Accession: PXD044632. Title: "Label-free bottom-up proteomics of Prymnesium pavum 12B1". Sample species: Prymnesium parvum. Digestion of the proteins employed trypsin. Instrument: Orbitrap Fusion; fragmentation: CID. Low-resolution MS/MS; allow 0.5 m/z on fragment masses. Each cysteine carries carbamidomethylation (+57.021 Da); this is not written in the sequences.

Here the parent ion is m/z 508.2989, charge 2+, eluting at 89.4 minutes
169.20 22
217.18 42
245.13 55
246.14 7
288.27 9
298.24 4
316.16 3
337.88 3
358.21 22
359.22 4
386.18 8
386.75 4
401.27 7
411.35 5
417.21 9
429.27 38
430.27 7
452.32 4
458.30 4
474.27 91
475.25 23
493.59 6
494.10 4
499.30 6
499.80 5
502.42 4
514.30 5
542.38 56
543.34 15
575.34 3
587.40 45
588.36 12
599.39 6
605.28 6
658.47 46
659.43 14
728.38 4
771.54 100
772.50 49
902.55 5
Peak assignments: 288.27 (y2 +LR), 417.21 (y3 +E), 474.27 (y4 +G), 587.40 (y5 +I), 658.47 (y6 +A), 771.54 (y7 +L), 386.18 (y7++), 902.55 (y8 +M), 245.13 (b2 +IM), 358.21 (b3 +L), 429.27 (b4 +A), 542.38 (b5 +I), 599.39 (b6 +G), 728.38 (b7 +E), 411.35 (b4-H2O), 217.18 (a2), 401.27 (a4), 514.30 (a5), 499.30 (p-H2O++), 359.22 (b3 13C), 430.27 (b4 13C), 475.25 (y4 13C), 543.34 (b5 13C), 588.36 (y5 13C), 659.43 (y6 13C), 772.50 (y7 13C)
Proposed peptides:
1. IMLAIGELR (very high, 99%)
Elemental formula: C45H82N12O12S | Theoretical neutral mass: 1014.5896 Da | Error: -6.2 ppm | Share of listed intensity explained: 90% | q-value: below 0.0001 | Protein's organism: Prymnesium parvum | Measured neutral mass: 1014.583 Da